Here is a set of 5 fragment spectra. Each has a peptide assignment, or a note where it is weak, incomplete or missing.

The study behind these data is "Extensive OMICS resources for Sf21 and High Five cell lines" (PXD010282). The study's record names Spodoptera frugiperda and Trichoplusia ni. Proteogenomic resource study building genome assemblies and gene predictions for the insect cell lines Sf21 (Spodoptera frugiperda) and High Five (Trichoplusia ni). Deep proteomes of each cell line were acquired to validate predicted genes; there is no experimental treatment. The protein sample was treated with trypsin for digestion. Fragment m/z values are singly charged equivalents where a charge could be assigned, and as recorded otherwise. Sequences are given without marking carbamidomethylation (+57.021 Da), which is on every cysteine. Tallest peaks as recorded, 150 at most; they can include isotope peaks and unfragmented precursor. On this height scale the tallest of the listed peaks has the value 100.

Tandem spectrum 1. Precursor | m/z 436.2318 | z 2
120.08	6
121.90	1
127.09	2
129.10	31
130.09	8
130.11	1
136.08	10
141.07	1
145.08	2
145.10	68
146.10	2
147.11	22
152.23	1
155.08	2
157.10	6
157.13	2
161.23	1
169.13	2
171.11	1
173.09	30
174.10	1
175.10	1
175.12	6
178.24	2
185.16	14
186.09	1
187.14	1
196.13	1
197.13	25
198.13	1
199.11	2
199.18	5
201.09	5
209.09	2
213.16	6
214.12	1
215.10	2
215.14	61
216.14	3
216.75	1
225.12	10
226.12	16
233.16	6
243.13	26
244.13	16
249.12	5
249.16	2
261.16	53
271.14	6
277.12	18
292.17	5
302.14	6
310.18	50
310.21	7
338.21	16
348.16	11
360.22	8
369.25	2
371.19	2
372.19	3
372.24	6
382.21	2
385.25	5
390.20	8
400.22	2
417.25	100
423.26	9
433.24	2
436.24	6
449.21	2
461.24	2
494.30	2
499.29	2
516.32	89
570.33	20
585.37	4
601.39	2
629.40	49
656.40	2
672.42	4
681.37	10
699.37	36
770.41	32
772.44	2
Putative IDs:
* TAEFIYK, probability 95%
Molecular formula: C42H62N8O12
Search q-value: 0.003
Species: Trichoplusia ni
Observed mass: 870.449 Da
Fragment matches: 120.08 is Imm-F, 129.10 is y1-18, 130.09 is y1-17, 130.11 is y1-18 M+1, 136.08 is Imm-Y, 145.10 is a2, 146.10 is a2 M+1, 147.11 is y1, 155.08 is b2-18, 173.09 is b2, 174.10 is b2 M+1, 292.17 is y2-18, 302.14 is b3, 310.18 is y2, 348.16 is internal-AEF, 372.19 is internal-EFI-18, 390.20 is internal-EFI, 423.26 is y3, 449.21 is b4, 461.24 is internal-AEFI, 570.33 is y4, 681.37 is y5-18, 699.37 is y5, 770.41 is y6

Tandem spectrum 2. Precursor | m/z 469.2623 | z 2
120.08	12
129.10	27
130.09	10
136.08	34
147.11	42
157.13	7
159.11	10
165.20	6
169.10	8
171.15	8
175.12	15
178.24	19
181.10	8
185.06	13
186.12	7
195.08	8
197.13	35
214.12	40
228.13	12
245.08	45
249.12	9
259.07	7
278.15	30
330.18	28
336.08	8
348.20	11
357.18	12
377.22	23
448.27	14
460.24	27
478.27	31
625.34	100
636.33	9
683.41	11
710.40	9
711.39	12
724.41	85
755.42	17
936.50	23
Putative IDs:
* GGVVFTVMK, probability 98%
Molecular formula: C43H72N10O11S
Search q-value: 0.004
Observed mass: 936.510 Da
Fragment matches: 120.08 is Imm-F, 129.10 is y1-18, 130.09 is y1-17, 147.11 is y1, 186.12 is a3, 214.12 is b3, 249.12 is internal-FT, 278.15 is y2, 377.22 is y3, 478.27 is y4, 625.34 is y5, 724.41 is y6

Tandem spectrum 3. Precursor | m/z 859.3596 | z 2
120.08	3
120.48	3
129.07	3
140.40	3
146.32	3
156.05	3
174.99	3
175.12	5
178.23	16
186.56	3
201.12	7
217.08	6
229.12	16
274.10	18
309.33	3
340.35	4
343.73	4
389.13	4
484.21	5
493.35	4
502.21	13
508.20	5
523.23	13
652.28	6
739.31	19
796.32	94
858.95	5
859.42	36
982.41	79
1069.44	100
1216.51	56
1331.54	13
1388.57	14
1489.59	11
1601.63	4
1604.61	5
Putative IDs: none found
Observed mass: 1716.705 Da

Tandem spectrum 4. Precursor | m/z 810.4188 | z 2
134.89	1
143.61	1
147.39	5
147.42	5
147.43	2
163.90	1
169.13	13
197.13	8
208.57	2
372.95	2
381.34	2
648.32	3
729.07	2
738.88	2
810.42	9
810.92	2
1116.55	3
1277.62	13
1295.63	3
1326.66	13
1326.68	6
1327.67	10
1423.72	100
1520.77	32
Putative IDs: none found
Observed mass: 1618.823 Da

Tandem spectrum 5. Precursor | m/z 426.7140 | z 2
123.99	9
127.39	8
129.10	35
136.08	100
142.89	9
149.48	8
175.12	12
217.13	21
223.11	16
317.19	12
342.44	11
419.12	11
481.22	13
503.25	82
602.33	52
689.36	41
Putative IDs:
* YSVGEAAR, probability 95%
Molecular formula: C36H57N11O13
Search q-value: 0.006
Species: Trichoplusia ni
Observed mass: 851.413 Da
Fragment matches: 136.08 is Imm-Y, 175.12 is y1, 223.11 is a2, 317.19 is y3, 503.25 is y5, 602.33 is y6, 689.36 is y7